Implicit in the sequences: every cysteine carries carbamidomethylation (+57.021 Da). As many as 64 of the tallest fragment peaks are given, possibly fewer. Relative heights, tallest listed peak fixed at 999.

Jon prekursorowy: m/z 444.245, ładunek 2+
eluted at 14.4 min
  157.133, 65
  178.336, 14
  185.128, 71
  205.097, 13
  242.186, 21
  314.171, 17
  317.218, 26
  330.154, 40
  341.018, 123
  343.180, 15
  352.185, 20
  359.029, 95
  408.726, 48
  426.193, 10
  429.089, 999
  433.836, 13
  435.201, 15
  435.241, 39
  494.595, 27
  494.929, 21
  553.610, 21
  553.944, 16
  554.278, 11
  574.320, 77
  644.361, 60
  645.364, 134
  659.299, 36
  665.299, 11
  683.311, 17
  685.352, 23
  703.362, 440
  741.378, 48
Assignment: ALEQEGIK [very high, 99%]
Modifications: none; Chemical formula: C38H66N10O14; Theoretical neutral mass: 886.4760 Da; Matched intensity: 35%; Cleavages seen: 5 of 7; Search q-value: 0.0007; Organism: Staphylococcus aureus; Observed mass: 886.475 Da; Stretches of unproven order: Q4-E5, G6-I7
Assignments: y3 = 317.22 | y5 = 574.32 | y6 = 703.36 | y6++ = 352.19 | y7++ = 408.73 | b2 = 185.13 | b3 = 314.17 | b7 = 741.38 | y2-H2O = 242.19 | y6-H2O = 685.35 | y6-H2O++ = 343.18 | a2 = 157.13 | prec-H2O++ = 435.24

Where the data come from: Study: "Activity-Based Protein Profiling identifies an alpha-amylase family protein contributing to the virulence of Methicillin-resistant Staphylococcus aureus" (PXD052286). Organism of origin: Staphylococcus aureus. Live cells labelled with biotinylated probes (2 µM) or DMSO, lysed in RIPA, streptavidin enrichment, on-bead trypsin digestion, C18 cleanup; nanoLC C18 60 min gradient, Orbitrap Exploris 480 DDA Top20; Proteome Discoverer 2.5. The proteins were cleaved with trypsin. Ions fragmented via CID.